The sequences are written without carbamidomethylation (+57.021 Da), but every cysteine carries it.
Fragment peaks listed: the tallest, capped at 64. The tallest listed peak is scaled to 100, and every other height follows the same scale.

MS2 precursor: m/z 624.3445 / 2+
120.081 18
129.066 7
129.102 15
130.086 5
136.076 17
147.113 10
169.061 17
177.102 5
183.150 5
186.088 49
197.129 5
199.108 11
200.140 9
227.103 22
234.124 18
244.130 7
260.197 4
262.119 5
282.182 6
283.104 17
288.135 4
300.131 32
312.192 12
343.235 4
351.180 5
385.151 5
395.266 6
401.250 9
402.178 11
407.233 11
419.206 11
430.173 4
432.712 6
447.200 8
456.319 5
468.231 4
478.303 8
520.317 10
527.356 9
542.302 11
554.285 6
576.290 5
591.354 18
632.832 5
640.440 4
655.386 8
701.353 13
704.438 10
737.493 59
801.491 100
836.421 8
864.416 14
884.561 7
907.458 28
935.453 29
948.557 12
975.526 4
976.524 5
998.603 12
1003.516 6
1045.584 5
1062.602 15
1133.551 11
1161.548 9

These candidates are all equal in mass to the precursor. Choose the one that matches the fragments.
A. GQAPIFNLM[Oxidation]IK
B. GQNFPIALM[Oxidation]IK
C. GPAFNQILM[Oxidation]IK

Option: B; peptide: GQNFPIALM[Oxidation]IK. Matched b and y ions stand at 6 for A, 13 for B and 4 for C.

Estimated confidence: 0.99
Identified fragments:
immonium F	120.081
y1-18	129.102
y1-17	130.086
y1	147.113
b2-17	169.061
b2	186.088
internal-NF-28	234.124
y2	260.197
internal-NF	262.119
internal-PIA	282.182
b3-17	283.104
b3	300.131
y3-64	343.235
internal-PIAL	395.266
y7^2	401.250
y3	407.233
a4	419.206
b4-17	430.173
b4	447.200
y4-64	456.319
y4	520.317
y5-64	527.356
internal-PIALM[Oxidation]	542.302
y5	591.354
y6-64	640.440
internal-PIALM[Oxidation]I	655.386
y6	704.438
y7-64	737.493
y7	801.491
y8-64	884.561
y8	948.557
y9-64	998.603
y9-17	1045.584
y9	1062.602